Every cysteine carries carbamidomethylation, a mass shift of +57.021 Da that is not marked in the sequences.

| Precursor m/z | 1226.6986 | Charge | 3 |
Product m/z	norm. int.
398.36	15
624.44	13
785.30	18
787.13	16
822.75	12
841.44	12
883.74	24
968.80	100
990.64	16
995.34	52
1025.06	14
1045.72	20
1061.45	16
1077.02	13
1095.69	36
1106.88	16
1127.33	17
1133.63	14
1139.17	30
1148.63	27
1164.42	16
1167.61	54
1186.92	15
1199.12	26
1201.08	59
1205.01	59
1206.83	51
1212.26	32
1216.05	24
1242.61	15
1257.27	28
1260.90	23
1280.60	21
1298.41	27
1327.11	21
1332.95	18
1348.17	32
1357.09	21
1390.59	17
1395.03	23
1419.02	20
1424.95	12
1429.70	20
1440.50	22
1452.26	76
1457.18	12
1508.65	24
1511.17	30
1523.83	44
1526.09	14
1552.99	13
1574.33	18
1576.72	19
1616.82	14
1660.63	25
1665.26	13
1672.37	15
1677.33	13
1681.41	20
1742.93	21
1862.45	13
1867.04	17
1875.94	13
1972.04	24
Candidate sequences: no reliable match
Precursor neutral mass: 3677.074 Da

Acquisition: The sample is from Mus musculus. Sample conditions: strain: 4T1; material: extracellular vesicles; treatment: vehicle (cremophor); time: 72 h; medium: EV-depleted medium with 5% FBS. Instrument = LTQ Orbitrap Elite. Fragment tolerance: 0.5 m/z.